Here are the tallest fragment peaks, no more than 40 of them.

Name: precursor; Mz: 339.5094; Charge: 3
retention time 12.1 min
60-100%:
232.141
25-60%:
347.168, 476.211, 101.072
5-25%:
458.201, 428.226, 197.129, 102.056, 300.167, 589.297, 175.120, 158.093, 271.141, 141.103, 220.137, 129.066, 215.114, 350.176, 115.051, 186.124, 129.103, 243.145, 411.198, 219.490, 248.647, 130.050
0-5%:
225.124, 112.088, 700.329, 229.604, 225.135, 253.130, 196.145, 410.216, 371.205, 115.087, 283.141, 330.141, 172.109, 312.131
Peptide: GK(gg)QLEDGR
Confidence: very strong
Modifications: a diglycine remnant of ubiquitin on K2
Chemical formula: C40H69N15O16
Calculated monoisotopic mass: 1015.5047 Da
Intensity explained: 74%
Observed mass: 1015.506 Da
Peptide ends: one end was not made by the enzyme
Fragment matches: 101.07 immonium Q, 102.06 immonium E, 112.09 immonium R-NH3, 158.09 y1-NH3, 175.12 y1, 215.11 y2-NH3, 229.60 y4-H2O 2+, 232.14 y2, 283.14 b2-NH3, 300.17 b2, 330.14 y3-NH3, 347.17 y3, 350.18 y6-H2O 2+, 371.21 int(K(gg)Q), 410.22 b3-H2O, 411.20 b3-NH3, 428.23 b3, 458.20 y4-H2O, 476.21 y4, 589.30 y5, 700.33 y6-NH3

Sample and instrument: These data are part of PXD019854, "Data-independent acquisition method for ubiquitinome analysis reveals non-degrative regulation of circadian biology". The biological source of the sample is Homo sapiens. Conditions of this sample: strain: U2OS; material: cells; treatment: MG132 (proteasome inhibitor); dose: 10 µM; time: 4 h; medium: DMEM with 10% fetal bovine serum; extract: diGly (K-ε-GG) antibody enrichment; fraction: pool P2. The digest was prepared with trypsin. Fragmentation: HCD; instrument: Q Exactive.